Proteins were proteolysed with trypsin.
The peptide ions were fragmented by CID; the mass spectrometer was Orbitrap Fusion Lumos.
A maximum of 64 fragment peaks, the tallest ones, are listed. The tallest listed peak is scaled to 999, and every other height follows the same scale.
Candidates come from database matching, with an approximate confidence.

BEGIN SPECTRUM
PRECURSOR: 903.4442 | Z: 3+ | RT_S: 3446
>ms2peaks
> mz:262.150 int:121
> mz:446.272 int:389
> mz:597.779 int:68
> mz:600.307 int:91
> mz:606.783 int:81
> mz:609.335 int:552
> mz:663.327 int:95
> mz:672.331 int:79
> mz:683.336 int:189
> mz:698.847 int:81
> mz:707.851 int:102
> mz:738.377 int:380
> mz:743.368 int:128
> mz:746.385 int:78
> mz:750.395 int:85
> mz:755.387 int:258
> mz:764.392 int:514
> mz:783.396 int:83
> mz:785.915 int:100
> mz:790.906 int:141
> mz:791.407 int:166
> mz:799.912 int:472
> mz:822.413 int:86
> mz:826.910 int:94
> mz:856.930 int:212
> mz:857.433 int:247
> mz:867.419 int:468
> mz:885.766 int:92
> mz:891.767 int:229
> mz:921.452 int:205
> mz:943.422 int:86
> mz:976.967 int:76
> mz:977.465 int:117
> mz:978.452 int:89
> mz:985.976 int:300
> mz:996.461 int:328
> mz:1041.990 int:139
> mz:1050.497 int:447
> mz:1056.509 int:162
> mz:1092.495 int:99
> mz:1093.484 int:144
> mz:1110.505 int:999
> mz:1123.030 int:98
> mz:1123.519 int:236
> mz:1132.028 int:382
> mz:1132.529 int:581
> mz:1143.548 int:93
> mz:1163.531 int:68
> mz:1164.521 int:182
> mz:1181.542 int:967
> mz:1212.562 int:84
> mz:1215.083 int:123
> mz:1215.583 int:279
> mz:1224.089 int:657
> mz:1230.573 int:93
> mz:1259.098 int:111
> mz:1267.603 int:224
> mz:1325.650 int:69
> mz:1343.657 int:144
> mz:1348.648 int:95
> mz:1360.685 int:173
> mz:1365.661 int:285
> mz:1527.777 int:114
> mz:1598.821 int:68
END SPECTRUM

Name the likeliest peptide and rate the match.
ISGQHIADYASSLK[Propionyl]ANEEEYK[Propionyl]SR [highly likely]

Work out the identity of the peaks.
262.150 = y2, 446.272 = y3, 606.783 = b12-H2O^2, 609.335 = y4, 663.327 = b13-H2O^2, 672.331 = b13^2, 683.336 = y10^2, 738.377 = y5, 755.387 = b14-H2O^2, 764.392 = b14^2, 783.396 = y12^2, 790.906 = b15-H2O^2, 791.407 = b15-H2O^2 M+1, 799.912 = b15^2, 822.413 = b8, 826.910 = y13^2, 856.930 = b16^2, 857.433 = b16^2 M+1, 867.419 = y6, 921.452 = b17^2, 976.967 = b18-H2O^2, 977.465 = b18-NH3^2, 978.452 = y7-H2O, 985.976 = b18^2, 996.461 = y7, 1041.990 = b19-NH3^2, 1050.497 = b19^2, 1056.509 = b10, 1092.495 = y8-H2O, 1093.484 = y8-NH3, 1110.505 = y8, 1123.030 = b20-H2O^2, 1123.519 = b20-NH3^2, 1132.028 = b20^2, 1132.529 = b20^2 M+1, 1143.548 = b11, 1163.531 = y9-H2O, 1164.521 = y9-NH3, 1181.542 = y9, 1212.562 = b12-H2O, 1215.083 = b21-H2O^2, 1215.583 = b21-NH3^2, 1224.089 = b21^2, 1230.573 = b12, 1259.098 = b22-NH3^2, 1267.603 = b22^2, 1325.650 = b13-H2O, 1343.657 = b13, 1348.648 = y10-NH3, 1365.661 = y10, 1527.777 = b14, 1598.821 = b15

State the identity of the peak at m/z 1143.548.
The peak at m/z 1143.548 is assigned to b11, which represents the first 11 residues (ISGQHIADYAS), charge 1+.

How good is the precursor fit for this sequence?
The calculated m/z is 903.4436, so the error is +0.7 ppm.

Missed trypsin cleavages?
It has none.

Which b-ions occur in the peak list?
b8, b10, b11, b12, b13, b14, b15, b16, b17, b18, b19, b20, b21 and b22.